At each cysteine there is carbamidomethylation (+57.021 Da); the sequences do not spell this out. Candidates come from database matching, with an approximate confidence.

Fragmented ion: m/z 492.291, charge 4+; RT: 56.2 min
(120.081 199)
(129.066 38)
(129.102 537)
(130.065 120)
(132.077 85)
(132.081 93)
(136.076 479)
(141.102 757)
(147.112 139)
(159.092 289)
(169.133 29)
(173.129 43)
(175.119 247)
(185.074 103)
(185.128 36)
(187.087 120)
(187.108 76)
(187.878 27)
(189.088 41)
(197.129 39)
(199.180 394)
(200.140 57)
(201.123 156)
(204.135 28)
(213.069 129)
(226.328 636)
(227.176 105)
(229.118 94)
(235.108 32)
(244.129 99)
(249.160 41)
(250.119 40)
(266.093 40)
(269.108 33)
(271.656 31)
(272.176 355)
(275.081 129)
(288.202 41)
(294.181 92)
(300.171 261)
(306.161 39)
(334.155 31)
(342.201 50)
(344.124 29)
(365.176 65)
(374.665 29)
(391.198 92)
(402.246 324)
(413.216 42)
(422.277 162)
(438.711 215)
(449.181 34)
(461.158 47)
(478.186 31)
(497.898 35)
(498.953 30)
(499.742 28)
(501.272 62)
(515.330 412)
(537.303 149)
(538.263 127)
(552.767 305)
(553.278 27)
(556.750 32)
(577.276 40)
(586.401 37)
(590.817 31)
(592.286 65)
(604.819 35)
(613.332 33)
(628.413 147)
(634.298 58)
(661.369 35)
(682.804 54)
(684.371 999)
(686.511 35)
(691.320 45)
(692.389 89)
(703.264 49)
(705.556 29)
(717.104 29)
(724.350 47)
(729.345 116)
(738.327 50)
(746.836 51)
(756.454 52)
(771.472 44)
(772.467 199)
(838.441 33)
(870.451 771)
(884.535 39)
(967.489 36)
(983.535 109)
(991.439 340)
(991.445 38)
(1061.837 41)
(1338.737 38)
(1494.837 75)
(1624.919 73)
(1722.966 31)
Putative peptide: LIDLKDKQQQQLLNLR - 99%
PTMs: none | Calculated monoisotopic mass: 1965.1371 Da | Bond coverage: 9 of 15 | Protein: 1-phosphatidylinositol 4,5-bisphosphate phosphodiesterase beta-1 (Plcb1, P10687) | Position in protein: 1005-1020 | Protein's organism: Rattus norvegicus | Observed mass: 1965.135 Da
Fragment assignments: y1 (175.119); a2 (199.180); b2 (227.176); y2 (288.202); b3 (342.201); y3 (402.246); y4 (515.330); y5 (628.413); y11^2 (692.389); y7 (884.535); b11 (1338.737); y12-NH3 (1494.837)
Probably co-isolated: IWFDKFK, charge 2, m/z 492.27; its peaks: y1 (147.112); y2 (294.181); b2 (300.171); y3 (422.277); y4 (537.303); y5 (684.371); y6 (870.451)

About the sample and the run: Organism: Rattus norvegicus. Sample conditions: strain: Brown Norway; material: visual cortex; treatment: orchiectomy. Protease for the digest: trypsin. The data come from Orbitrap Exploris 480.